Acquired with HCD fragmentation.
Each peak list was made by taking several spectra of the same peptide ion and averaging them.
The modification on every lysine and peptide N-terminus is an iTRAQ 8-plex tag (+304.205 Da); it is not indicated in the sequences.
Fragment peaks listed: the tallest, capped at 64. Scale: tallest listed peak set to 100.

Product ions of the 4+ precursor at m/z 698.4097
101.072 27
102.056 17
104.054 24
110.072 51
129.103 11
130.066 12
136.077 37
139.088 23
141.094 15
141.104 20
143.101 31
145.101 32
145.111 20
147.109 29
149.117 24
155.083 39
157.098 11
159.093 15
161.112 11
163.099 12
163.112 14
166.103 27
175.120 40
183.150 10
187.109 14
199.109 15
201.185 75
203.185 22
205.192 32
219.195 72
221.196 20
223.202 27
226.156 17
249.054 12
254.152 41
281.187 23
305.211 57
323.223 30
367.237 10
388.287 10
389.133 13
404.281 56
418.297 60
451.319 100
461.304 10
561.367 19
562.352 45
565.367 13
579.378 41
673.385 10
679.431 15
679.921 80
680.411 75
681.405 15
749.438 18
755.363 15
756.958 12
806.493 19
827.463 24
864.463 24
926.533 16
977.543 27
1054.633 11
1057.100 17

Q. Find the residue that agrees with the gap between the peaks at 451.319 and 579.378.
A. They sit 128.059 apart, and that matches glutamine (Q) (residue mass 128.059).

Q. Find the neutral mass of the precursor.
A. 2789.610 Da, the result of (m/z minus 1.00728) times 4.

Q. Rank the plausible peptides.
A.
- IFDFVKPGVITGDDVQK (confidence 99%)

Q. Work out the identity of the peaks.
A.
* 451.319 = y1
* 579.378 = y2
* 418.297 = b1
* 565.367 = b2
* 827.463 = b4
* 926.533 = b5
* 679.921 = b6^2+
* 756.958 = b8^2+
* 806.493 = b9^2+
* 1057.100 = b14^2+
* 561.367 = y2-H2O
* 562.352 = y2-NH3
* 254.152 = internal PGV
* 367.237 = internal PGVI
* 389.133 = internal TGDD
* 101.072 = immonium Q
* 305.211 = intact tag
* 680.411 = b6^2+ isotope